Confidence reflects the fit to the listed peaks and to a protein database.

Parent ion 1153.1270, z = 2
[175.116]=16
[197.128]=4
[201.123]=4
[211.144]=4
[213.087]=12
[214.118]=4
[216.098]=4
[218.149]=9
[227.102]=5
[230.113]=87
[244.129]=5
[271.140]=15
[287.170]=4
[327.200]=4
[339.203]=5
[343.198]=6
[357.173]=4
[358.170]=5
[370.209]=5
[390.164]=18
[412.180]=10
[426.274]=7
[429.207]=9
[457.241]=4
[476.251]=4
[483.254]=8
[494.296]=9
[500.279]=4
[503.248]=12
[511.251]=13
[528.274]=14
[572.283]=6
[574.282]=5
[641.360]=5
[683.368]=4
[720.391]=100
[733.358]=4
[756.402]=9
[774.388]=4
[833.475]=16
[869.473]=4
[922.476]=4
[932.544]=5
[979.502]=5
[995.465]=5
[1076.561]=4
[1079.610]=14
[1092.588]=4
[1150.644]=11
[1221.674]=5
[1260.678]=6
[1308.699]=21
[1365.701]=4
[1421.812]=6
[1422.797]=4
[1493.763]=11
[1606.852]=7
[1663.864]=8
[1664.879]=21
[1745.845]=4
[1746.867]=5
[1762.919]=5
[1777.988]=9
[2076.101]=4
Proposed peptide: AAQMGILALMVHEQLGVSLIPN (prob. 90%)
PTMs: none
Molecular formula: C102H173N27O29S2
Calculated monoisotopic mass: 2304.2334 Da
Mass error: +2.6 ppm
Bond coverage: 10 of 21
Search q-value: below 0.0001
Observed mass: 2304.239 Da
Order not shown by the fragments: A1-Q3, M4-I6, L7-A8, L9-E13, S18-L19, P21-N22
Marked peaks:
[175.116]=16 (unassigned)
[197.128]=4 (unassigned)
[201.123]=4 (unassigned)
[211.144]=4 (unassigned)
[213.087]=12 (y2-NH3)
[214.118]=4 (unassigned)
[216.098]=4 (unassigned)
[218.149]=9 (unassigned)
[227.102]=5 (unassigned)
[230.113]=87 (y2)
[244.129]=5 (internal-GVS)
[271.140]=15 (b3)
[287.170]=4 (unassigned)
[327.200]=4 (unassigned)
[339.203]=5 (unassigned)
[343.198]=6 (y3)
[357.173]=4 (unassigned)
[358.170]=5 (unassigned)
[370.209]=5 (unassigned)
[390.164]=18 (unassigned)
[412.180]=10 (unassigned)
[426.274]=7 (unassigned)
[429.207]=9 (unassigned)
[457.241]=4 (unassigned)
[476.251]=4 (unassigned)
[483.254]=8 (unassigned)
[494.296]=9 (unassigned)
[500.279]=4 (unassigned)
[503.248]=12 (unassigned)
[511.251]=13 (unassigned)
[528.274]=14 (unassigned)
[572.283]=6 (b6)
[574.282]=5 (unassigned)
[641.360]=5 (unassigned)
[683.368]=4 (b13 2+)
[720.391]=100 (unassigned)
[733.358]=4 (unassigned)
[756.402]=9 (b8)
[774.388]=4 (unassigned)
[833.475]=16 (unassigned)
[869.473]=4 (unassigned)
[922.476]=4 (unassigned)
[932.544]=5 (unassigned)
[979.502]=5 (unassigned)
[995.465]=5 (unassigned)
[1076.561]=4 (unassigned)
[1079.610]=14 (unassigned)
[1092.588]=4 (unassigned)
[1150.644]=11 (unassigned)
[1221.674]=5 (unassigned)
[1260.678]=6 (unassigned)
[1308.699]=21 (unassigned)
[1365.701]=4 (b13)
[1421.812]=6 (unassigned)
[1422.797]=4 (unassigned)
[1493.763]=11 (b14)
[1606.852]=7 (b15)
[1663.864]=8 (b16)
[1664.879]=21 (unassigned)
[1745.845]=4 (unassigned)
[1746.867]=5 (unassigned)
[1762.919]=5 (b17)
[1777.988]=9 (unassigned)
[2076.101]=4 (b20)

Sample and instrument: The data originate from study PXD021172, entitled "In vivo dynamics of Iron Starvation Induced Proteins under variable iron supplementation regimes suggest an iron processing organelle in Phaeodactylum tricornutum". Sample: Phaeodactylum tricornutum. Experimental condition: material: cells. The digesting enzyme was trypsin. Run on Q Exactive Plus.